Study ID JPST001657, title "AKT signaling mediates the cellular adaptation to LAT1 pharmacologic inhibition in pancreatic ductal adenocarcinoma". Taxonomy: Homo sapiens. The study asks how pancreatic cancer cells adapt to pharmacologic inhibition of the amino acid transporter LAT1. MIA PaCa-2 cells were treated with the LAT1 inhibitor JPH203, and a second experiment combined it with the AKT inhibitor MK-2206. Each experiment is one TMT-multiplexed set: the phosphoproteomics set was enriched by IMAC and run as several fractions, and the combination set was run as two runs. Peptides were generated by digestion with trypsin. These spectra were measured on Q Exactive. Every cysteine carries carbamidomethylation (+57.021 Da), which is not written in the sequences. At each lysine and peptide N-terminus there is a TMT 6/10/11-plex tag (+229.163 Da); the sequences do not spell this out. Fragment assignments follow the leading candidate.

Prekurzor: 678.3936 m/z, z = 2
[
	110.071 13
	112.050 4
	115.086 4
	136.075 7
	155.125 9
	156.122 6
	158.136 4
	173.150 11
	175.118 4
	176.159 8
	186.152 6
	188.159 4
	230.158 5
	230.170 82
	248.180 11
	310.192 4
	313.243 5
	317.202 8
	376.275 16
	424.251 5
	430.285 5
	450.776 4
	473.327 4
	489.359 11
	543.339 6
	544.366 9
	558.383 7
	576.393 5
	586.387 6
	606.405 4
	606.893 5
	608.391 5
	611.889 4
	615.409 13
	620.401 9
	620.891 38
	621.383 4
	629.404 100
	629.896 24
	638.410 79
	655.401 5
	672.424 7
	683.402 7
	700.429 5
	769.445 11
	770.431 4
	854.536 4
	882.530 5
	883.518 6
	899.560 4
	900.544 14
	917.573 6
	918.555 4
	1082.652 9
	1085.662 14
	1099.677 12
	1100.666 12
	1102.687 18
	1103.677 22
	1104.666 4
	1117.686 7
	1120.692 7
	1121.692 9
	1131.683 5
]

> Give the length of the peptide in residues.
7 residues.

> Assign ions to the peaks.
376.275 y1 +K; 489.359 y2 +L; 317.202 b1 +S; 430.285 b2 +L; 586.387 b3 +R; 700.429 b4 +N; 672.424 y4-H3PO4; 683.402 b4-NH3; 769.445 b5-H3PO4; 882.530 b6-H3PO4; 629.404 precursor-H3PO4++; 230.170 tag ion

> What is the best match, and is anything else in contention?
SLRNS[+79.9663]LK [0.99]